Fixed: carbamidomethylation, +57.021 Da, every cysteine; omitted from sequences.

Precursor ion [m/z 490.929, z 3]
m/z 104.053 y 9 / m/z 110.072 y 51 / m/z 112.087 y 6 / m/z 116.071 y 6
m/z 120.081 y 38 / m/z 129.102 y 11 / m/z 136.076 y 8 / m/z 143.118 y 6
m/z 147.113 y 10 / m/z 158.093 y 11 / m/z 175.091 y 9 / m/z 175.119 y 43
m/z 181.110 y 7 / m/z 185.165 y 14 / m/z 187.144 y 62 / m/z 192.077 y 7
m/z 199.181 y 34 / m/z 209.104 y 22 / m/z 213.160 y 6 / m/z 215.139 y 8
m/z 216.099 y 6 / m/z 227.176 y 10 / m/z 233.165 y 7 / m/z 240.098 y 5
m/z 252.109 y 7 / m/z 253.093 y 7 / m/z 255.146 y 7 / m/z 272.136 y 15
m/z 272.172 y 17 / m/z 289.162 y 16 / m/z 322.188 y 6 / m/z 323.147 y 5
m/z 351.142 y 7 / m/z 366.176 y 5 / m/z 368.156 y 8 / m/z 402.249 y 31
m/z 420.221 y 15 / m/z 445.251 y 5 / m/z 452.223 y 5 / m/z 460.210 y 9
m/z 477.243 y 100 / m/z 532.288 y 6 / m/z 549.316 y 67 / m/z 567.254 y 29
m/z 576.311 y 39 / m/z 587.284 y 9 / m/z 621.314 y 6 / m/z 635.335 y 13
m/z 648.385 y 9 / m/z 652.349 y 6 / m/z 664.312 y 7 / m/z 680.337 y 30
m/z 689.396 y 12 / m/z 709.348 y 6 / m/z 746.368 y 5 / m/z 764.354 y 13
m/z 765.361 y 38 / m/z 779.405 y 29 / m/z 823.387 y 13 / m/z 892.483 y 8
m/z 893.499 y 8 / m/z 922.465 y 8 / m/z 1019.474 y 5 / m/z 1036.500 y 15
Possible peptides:
1) ILAHNCNVFINR (confidence 0.99)
PTMs: only the fixed ones | Chemical formula: C64H103N21O17S | Theoretical neutral mass: 1469.7562 Da | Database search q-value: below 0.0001
Annotation: 110.07 H immonium, 112.09 R-NH3 immonium, 120.08 F immonium, 158.09 y1-NH3, 175.12 y1, 199.18 a2, 227.18 b2, 272.14 y2-NH3, 289.16 y2, 322.19 LAH internal, 323.15 AHN internal, 402.25 y3, 532.29 b5-NH3, 549.32 b5, 587.28 y9²⁺, 648.39 y5, 709.35 b6, 823.39 b7, 922.47 b8, 1019.47 y8-NH3, 1036.50 y8
Probably mixed in: SQVHDIVLVGGSTR, 3+, precursor 489.94. Ions: 216.10 b2, 420.22 y4, 452.22 b4, 477.24 y5, 567.25 b5, 576.31 y6, 680.34 b6, 689.40 y7, 779.41 b7

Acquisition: The protease used was trypsin. Fragmentation was carried out by HCD.